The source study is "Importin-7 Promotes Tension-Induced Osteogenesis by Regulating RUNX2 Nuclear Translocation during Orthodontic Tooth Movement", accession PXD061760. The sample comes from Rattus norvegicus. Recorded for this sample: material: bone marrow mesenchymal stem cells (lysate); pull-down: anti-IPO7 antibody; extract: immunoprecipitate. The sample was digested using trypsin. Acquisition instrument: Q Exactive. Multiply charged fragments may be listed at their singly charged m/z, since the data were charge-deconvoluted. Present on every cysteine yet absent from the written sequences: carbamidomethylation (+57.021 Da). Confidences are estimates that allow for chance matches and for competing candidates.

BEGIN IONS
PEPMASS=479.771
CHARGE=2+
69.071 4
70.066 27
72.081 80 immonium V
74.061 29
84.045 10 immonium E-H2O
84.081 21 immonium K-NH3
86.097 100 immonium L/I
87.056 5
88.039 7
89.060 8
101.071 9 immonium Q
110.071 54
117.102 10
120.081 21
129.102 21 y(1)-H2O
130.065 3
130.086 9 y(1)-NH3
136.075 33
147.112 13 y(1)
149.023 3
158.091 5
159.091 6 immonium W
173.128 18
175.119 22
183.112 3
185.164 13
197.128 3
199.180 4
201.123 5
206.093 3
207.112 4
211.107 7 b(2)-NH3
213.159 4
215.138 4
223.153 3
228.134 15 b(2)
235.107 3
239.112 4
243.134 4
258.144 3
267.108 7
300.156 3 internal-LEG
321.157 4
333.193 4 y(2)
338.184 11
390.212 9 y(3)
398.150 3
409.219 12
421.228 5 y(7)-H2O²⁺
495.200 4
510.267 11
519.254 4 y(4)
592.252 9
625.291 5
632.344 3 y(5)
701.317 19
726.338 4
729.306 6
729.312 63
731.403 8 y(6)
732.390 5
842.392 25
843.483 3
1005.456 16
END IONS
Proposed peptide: VQVLEGWK [0.99]
Explained intensity: 39% | Bond coverage: 6 of 7 | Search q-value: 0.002 | Source protein: NAD(P)H dehydrogenase [quinone] 1 (Nqo1, P05982) | Protein's organism: Rattus norvegicus | Measured neutral mass: 957.527 Da | Order taken from the database: V1-Q2